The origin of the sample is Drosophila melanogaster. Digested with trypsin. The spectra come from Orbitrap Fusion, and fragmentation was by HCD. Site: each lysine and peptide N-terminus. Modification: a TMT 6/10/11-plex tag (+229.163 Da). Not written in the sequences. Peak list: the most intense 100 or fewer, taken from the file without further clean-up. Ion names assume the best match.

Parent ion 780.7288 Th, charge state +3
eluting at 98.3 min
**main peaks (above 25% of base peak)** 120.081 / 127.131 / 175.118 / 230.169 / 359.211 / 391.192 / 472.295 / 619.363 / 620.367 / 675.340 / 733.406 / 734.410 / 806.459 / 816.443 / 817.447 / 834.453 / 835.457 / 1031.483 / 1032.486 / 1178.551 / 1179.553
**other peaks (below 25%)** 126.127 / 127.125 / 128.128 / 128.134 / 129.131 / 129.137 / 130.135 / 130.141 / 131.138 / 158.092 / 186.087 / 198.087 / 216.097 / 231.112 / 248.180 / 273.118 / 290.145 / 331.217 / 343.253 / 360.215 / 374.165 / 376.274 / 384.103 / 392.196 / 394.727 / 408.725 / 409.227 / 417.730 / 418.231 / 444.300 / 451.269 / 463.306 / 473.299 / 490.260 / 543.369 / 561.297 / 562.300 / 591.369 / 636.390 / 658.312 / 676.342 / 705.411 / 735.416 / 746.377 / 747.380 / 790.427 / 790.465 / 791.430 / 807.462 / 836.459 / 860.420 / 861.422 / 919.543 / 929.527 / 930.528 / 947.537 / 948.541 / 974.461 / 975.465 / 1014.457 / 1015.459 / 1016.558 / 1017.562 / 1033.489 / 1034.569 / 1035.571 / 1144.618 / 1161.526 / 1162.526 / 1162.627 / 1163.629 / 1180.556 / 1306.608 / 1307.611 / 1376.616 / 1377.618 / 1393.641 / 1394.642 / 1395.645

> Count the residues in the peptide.
19 residues in total.

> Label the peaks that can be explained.
175.118 y1 +R
290.145 y2 +D
391.192 y3 +T
490.260 y4 +V
561.297 y5 +A
675.340 y6 +N
746.377 y7 +A
860.420 y8 +N
974.461 y9 +N
1031.483 y10 +G
1178.551 y11 +F
1306.608 y12 +Q
1393.641 y13 +S
359.211 b1 +E
472.295 b2 +L
619.363 b3 +F
733.406 b4 +N
834.453 b5 +T
947.537 b6 +I
1034.569 b7 +S
1162.627 b8 +Q
158.092 y1-NH3
273.118 y2-NH3
374.165 y3-NH3
658.312 y6-NH3
1014.457 y10-NH3
1161.526 y11-NH3
1376.616 y13-NH3
816.443 b5-H2O
929.527 b6-H2O
1016.558 b7-H2O
1144.618 b8-H2O
331.217 a1
444.300 a2
591.369 a3
705.411 a4
806.459 a5
919.543 a6
186.087 int(NA)
198.087 int(NT-H2O)
216.097 int(NT)
120.081 imm F
230.169 tag ion
126.127 reporter ion
127.125 reporter ion
127.131 reporter ion
128.128 reporter ion
128.134 reporter ion
129.131 reporter ion
129.137 reporter ion
130.135 reporter ion
130.141 reporter ion
131.138 reporter ion
360.215 b1 iso1
392.196 y3 iso1
473.299 b2 iso1
562.300 y5 iso1
620.367 b3 iso1
676.342 y6 iso1
734.410 b4 iso1
735.416 b4 iso2
747.380 y7 iso1
807.462 a5 iso1
817.447 b5-H2O iso1
835.457 b5 iso1
836.459 b5 iso2
861.422 y8 iso1
930.528 b6-H2O iso1
948.541 b6 iso1
975.465 y9 iso1
1015.459 y10-NH3 iso1
1017.562 b7-H2O iso1
1032.486 y10 iso1
1033.489 y10 iso2
1035.571 b7 iso1
1162.526 y11-NH3 iso1
1163.629 b8 iso1
1179.553 y11 iso1
1180.556 y11 iso2
1307.611 y12 iso1
1377.618 y13-NH3 iso1
1394.642 y13 iso1
1395.645 y13 iso2

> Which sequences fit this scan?
ELFNTISQFGNNANAVTDR
Estimated probability: 99%

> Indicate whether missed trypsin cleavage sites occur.
Zero.